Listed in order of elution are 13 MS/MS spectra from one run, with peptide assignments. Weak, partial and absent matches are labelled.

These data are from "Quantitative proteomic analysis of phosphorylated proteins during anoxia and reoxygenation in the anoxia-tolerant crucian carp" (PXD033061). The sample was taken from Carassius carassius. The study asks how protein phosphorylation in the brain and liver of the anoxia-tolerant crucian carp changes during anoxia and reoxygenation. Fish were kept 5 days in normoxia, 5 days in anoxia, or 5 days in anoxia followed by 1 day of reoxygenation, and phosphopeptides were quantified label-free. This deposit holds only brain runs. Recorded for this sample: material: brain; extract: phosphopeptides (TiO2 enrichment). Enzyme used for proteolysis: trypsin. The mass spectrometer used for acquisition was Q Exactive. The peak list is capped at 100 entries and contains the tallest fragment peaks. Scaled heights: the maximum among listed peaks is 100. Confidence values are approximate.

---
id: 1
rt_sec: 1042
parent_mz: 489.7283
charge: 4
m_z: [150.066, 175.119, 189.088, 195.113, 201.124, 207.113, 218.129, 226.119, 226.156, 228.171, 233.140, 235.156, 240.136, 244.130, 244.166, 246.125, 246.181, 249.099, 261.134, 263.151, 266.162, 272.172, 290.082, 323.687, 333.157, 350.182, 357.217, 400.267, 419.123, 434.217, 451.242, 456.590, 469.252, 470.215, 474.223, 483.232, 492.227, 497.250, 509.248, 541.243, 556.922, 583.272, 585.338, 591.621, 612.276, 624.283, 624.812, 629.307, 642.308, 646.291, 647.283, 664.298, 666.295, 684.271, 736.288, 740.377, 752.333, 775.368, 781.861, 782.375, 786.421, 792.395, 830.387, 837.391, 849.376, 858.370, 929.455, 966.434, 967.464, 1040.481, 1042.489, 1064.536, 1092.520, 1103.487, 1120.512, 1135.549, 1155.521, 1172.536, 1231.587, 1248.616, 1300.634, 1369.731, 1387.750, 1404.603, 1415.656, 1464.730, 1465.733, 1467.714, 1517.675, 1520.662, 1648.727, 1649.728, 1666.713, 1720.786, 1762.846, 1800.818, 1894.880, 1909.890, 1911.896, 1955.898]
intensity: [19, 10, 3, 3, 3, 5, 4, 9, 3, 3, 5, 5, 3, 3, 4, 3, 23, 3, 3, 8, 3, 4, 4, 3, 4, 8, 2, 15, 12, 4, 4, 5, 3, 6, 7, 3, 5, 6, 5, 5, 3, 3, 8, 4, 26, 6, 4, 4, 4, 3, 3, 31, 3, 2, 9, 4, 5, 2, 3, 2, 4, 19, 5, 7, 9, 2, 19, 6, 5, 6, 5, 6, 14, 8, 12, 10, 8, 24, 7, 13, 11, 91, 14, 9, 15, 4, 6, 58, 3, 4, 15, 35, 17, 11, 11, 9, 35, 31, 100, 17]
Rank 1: LLS(ph)FDKNEHKC(cam)EEVK
Reliability: 99%
Formula: C81H131N22O30PS; Error: -1.0 ppm; Explained intensity: 19%; Backbone bonds with an ion: 8 of 14
Labelled peaks:
y5	664.298
y9	1172.536
y2	246.181
y7	929.455
y6	792.395
precursor	1955.898
y11	1415.656
y10	1300.634
y9-17	1155.521
y8-18	1040.481
b4	541.243
y10^3	434.217
y10-17^2	642.308
y5-18	646.291
y12^2	781.861
y2-18	228.171
y3-18	357.217
y6-17	775.368

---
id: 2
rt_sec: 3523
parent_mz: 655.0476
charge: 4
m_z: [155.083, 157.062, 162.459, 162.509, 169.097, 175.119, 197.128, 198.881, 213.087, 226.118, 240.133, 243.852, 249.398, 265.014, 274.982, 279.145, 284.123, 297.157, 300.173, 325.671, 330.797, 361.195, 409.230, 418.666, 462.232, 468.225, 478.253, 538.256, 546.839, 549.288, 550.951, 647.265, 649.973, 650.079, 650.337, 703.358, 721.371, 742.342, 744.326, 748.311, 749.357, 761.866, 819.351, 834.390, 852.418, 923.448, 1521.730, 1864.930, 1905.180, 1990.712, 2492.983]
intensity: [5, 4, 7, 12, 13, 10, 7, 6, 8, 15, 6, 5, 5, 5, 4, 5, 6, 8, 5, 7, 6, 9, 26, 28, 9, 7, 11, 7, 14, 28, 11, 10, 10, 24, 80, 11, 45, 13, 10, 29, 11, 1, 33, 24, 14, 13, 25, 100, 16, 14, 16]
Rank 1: APQPGSPNYC(cam)KPDALAMATAS(ph)PHR
Reliability: 99%
Formula: C108H170N33O37PS2; Error: -0.1 ppm; Explained intensity: 54%; Backbone bonds with an ion: 11 of 23
Labelled peaks:
y6-98	650.337
y7-98	721.371
y7	819.351
y6	748.311
y5-98	549.288
y3	409.230
b16^2	834.390
int PQ	226.118
y8-98	852.418
y9-98	923.448
b2	169.097
b14^2	742.342
y4-98	478.253
b8	749.357
y1	175.119
y5	647.265
y9-98^2	462.232
b3	297.157
int PD	213.087
y6-98^2	325.671
b6	538.256
int PDA	284.123
b3-18	279.145
int PG	155.083

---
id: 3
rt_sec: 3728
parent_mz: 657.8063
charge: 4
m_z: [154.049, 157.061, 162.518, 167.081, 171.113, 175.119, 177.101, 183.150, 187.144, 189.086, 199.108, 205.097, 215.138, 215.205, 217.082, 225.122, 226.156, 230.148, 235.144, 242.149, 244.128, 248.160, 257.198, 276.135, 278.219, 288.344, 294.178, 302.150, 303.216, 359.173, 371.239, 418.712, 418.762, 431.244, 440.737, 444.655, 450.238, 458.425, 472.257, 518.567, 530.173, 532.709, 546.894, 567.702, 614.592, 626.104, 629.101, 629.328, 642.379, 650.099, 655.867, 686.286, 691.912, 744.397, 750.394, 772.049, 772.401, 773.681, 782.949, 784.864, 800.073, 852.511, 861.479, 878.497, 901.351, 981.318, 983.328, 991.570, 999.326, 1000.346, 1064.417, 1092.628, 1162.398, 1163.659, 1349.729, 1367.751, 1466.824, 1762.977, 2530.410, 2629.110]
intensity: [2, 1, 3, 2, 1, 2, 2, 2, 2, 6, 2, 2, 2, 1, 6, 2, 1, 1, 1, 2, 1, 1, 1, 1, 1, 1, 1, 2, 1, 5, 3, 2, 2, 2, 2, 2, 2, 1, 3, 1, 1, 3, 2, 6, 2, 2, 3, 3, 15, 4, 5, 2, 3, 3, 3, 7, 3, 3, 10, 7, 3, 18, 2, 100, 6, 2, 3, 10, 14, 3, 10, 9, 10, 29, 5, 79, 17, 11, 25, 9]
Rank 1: SEDS(ph)EDKQYVGFATLPNQVHRK
Reliability: 95%
Formula: C110H171N32O41P; Error: -2.1 ppm; Explained intensity: 62%; Backbone bonds with an ion: 10 of 21
Labelled peaks:
y7	878.497
y12	1367.751
y10	1163.659
y13	1466.824
b8	999.326
y8	991.570
b9	1162.398
b9-98	1064.417
y9	1092.628
a2	189.086
b8-98	901.351
b2	217.082
y11^2	655.867
y12-18	1349.729
b9-98^2	532.709
y7-17	861.479
int GF-28	177.101
b8-18	981.318
int GF	205.097
int TL-28	187.144
y7-17^2	431.244
int TL	215.138
b5-98	530.173
y2	303.216
int GFA	276.135
int DK	244.128

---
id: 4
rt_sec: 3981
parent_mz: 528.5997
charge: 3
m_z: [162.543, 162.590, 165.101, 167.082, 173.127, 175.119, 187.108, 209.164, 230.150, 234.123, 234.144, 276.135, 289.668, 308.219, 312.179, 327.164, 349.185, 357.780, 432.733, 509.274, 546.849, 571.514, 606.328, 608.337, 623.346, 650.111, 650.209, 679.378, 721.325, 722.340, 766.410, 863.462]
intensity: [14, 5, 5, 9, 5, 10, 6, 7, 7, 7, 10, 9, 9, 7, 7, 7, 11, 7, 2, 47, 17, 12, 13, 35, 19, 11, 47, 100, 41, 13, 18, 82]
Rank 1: TKLS(ph)PNPSAVFQSK
Reliability: 98%
Formula: C67H111N18O24P; Error: +1.0 ppm; Explained intensity: 63%; Backbone bonds with an ion: 7 of 13
Labelled peaks:
y6	679.378
y8	863.462
y4	509.274
b6	721.325
y5	608.337
b6-98	623.346
y7	766.410
y2	234.144
int FQ	276.135
b2	230.150
b6-98^2	312.179

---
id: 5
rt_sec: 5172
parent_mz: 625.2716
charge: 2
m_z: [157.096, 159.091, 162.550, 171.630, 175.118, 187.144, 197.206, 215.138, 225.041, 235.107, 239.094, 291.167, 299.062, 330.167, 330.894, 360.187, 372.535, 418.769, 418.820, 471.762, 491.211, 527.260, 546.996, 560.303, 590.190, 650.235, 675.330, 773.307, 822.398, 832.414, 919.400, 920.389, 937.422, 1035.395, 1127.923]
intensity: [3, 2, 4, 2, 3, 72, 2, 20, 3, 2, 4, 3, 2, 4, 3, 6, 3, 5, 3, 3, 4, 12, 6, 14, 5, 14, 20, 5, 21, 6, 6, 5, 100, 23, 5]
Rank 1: TLDFDSLS(ph)SGK
Reliability: 80%
Also possible: TLDFDS(ph)LSSGK 15%
Same sequence; the site is what is uncertain.
Labelled peaks under the best match:
y9-98	937.422
a2	187.144
y9	1035.395
y8-98	822.398
y7-98	675.330
b2	215.138
y6-98	560.303
y4-98	360.187
y8	920.389
y7	773.307
b3	330.167
int LDFD	491.211
y3	291.167

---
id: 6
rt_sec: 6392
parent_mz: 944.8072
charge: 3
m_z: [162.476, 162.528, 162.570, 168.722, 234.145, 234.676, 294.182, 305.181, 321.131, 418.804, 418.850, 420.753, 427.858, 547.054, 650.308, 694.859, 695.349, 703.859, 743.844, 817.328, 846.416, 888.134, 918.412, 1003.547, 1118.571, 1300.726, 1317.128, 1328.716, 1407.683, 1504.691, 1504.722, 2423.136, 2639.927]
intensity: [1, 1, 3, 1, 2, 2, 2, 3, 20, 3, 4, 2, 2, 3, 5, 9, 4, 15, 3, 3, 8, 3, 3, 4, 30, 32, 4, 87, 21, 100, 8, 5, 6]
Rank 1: SVYTRPSVIDPIPPPVTS(ph)PDTEVASK
Reliability: 50%
Also possible: SVYTRPSVIDPIPPPVT(ph)SPDTEVASK 10%; anything else 40%
Same sequence; the site is what is uncertain.
Labelled peaks under the best match:
y14	1504.691
b12	1328.716
a12	1300.726
b10	1118.571
y14-98^2	703.859
y8	846.416
b9	1003.547
y14-18^2	743.844
y3	305.181
int PPV	294.182
y2	234.145

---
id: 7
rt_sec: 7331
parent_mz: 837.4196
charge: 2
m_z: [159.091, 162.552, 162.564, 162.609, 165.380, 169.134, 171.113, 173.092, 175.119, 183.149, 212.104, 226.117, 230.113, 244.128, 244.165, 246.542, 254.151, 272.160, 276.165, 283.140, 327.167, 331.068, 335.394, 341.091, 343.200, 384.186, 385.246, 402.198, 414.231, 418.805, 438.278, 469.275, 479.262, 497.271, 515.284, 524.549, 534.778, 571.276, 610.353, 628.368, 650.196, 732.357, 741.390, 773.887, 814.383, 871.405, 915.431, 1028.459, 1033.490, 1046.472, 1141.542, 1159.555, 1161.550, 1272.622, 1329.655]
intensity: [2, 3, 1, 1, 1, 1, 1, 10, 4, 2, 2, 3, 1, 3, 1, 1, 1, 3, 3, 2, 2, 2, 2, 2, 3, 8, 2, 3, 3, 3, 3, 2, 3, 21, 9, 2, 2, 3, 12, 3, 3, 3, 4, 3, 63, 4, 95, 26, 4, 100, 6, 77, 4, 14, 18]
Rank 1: TAATGLLMTPY(ph)VVTR
Reliability: 99%
Formula: C71H121N18O24PS; Error: -0.8 ppm; Explained intensity: 87%; Backbone bonds with an ion: 10 of 14
Labelled peaks:
y8	1046.472
y7	915.431
y9	1159.555
y6	814.383
y8-18	1028.459
b6-18	497.271
y11	1329.655
b7-18	610.353
b2	173.092
b6	515.284
b5-18	384.186
y9-18	1141.542
b8-18	741.390
y1	175.119
b3	244.128
int TGL	272.160
b7	628.368
b5	402.198
b3-18	226.117
int ATGL	343.200
y9-18^2	571.276
y2	276.165
int PY(ph)	341.091
b4-18	327.167
int TGLL	385.246
int ATG-18	212.104
int ATG	230.113
int TGL-18	254.151
int GL	171.113

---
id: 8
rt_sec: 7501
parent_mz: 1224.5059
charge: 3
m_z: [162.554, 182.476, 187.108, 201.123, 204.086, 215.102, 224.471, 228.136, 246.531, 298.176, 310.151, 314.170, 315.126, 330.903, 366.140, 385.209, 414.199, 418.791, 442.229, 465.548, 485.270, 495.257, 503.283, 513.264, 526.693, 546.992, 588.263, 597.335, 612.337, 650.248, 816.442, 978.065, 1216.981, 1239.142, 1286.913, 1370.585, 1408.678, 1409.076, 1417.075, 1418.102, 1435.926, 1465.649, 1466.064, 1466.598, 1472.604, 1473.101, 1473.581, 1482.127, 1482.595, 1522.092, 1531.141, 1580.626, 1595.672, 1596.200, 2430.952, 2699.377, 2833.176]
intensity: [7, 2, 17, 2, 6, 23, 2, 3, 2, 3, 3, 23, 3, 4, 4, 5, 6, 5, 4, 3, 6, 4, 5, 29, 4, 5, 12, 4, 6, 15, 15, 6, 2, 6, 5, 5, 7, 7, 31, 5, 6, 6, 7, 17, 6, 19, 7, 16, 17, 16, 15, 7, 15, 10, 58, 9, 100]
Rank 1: DVVAGAVEPTDEEC(cam)EWQS(ph)DREEEDLAEDLQK
Reliability: 75%
Also possible: DVVAGAVEPT(ph)DEEC(cam)EWQSDREEEDLAEDLQK 10%
Same sequence; the site is what is uncertain.
Labelled peaks under the best match:
y23-98	2833.176
y23-98^2	1417.075
b6	513.264
b2	215.102
b3	314.170
a2	187.108
y24-17^2	1522.092
y25-98^2	1531.141
y7	816.442
y23^2	1466.064
y4-18	485.270
b7	612.337
b14	1472.604
y4	503.283
b4	385.209
b5	442.229
b6-18	495.257
int VAG	228.136

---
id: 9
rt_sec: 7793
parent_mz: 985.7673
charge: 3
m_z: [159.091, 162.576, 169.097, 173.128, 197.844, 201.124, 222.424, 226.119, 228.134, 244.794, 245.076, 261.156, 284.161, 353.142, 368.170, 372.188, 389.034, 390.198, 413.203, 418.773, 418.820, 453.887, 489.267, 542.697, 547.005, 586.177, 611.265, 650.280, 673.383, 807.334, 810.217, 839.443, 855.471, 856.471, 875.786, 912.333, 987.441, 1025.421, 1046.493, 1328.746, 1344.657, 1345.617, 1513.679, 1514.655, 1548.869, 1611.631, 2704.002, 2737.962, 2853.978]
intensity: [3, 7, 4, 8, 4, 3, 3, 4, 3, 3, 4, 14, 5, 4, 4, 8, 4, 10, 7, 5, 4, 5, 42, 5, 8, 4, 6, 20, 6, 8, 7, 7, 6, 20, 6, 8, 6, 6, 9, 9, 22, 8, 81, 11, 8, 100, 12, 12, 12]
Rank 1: SLTEISEDEINLPAS(ph)DDEDEAIVENK
Reliability: 90%
Formula: C119H192N29O56P; Error: -0.2 ppm; Explained intensity: 57%; Backbone bonds with an ion: 7 of 25
Labelled peaks:
y14	1611.631
y14-98	1513.679
y4	489.267
b12	1344.657
y2	261.156
y3	390.198
y9	1046.493
y3-18	372.188
a2	173.128
b4-18	413.203
y6	673.383
b3-18	284.161
int ED	245.076
int PA	169.097
int IN	228.134
b2	201.124

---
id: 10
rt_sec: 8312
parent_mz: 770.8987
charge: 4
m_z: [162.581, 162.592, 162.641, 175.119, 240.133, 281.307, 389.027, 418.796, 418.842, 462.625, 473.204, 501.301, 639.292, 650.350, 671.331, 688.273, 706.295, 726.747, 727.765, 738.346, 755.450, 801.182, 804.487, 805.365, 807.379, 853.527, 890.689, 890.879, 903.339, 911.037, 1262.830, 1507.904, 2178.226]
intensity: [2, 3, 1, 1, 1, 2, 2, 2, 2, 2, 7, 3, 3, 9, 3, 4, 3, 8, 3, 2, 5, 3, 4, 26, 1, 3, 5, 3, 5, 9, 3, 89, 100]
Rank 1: (pyro)-QKS(ph)MEHVPPYDVVPSMRPIILVGPSLK
Reliability: 90%
Formula: C137H223N34O40PS2; Error: +0.6 ppm; Explained intensity: 82%; Backbone bonds with an ion: 6 of 26
Labelled peaks:
y20	2178.226
y14	1507.904
b7-98	805.365
y17^2	911.037
y20^3	726.747
int PPYD	473.204
b7	903.339
b11^2	688.273
b11-98^2	639.292
b6-98	706.295
y16^2	853.527
y5	501.301
b13-98^2	738.346
b2	240.133

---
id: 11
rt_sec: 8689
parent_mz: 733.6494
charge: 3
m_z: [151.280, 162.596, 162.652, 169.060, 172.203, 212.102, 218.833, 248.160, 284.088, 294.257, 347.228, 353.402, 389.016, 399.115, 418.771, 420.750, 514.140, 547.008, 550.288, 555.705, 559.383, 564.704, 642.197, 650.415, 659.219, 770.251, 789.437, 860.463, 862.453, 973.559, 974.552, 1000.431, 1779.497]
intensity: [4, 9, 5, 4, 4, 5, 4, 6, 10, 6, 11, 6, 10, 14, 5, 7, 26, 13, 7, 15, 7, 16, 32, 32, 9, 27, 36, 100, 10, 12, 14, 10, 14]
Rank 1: (ac)-S(ph)GDDDQQEQTIADDLVVTK
Reliability: 99%
Formula: C86H140N23O42P; Error: -0.0 ppm; Explained intensity: 58%; Backbone bonds with an ion: 6 of 18
Labelled peaks:
y8	860.463
y7	789.437
b6-98	642.197
b7-98	770.251
b5-98	514.140
b4-98	399.115
y9	973.559
y3	347.228
b3-98	284.088
y5	559.383
y2	248.160
b2-98	169.060

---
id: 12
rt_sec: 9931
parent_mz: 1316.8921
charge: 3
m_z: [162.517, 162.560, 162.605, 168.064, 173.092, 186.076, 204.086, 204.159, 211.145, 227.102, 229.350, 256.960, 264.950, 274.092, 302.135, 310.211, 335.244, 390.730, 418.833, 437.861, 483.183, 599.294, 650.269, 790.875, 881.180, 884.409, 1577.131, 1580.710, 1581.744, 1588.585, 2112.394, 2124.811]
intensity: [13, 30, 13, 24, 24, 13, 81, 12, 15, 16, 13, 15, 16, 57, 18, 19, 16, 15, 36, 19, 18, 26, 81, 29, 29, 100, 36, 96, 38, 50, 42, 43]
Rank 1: TAESPLVS(ph)SGEADHENLASS(ph)PEPEEELVSTWESFK
Reliability: 15%
Also possible: TAESPLVSSGEADHENLAS(ph)S(ph)PEPEEELVSTWESFK 15%; TAESPLVSS(ph)GEADHENLASS(ph)PEPEEELVSTWESFK 10%; TAESPLVS(ph)SGEADHENLAS(ph)SPEPEEELVSTWESFK 5%; anything else 55%
Same sequence; the site is what is uncertain.
Labelled peaks under the best match:
y7	884.409
b20-18	2124.811
y13^2	790.875
b6	599.294
b2	173.092
int PLV	310.211
b3	302.135

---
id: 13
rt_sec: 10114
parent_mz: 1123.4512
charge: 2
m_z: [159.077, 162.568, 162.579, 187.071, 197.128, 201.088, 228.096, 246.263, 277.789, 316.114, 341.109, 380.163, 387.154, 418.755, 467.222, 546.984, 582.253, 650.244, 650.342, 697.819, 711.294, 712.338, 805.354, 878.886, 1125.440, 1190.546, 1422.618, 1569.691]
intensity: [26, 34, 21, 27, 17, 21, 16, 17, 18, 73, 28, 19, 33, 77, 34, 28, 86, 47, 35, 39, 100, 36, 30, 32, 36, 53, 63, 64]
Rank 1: (pyro)-QINQDEFKGFS(ph)YFGEEASS
Reliability: 45%
Also possible: (pyro)-QINQDEFKGFSYFGEEAS(ph)S 40%; anything else 15%
Same sequence; the site is what is uncertain.
Labelled peaks under the best match:
b6	711.294
b5	582.253
int GEE	316.114
b13-98	1569.691
b12-98	1422.618
b10	1190.546
b4	467.222
int GEEA	387.154
a2	197.128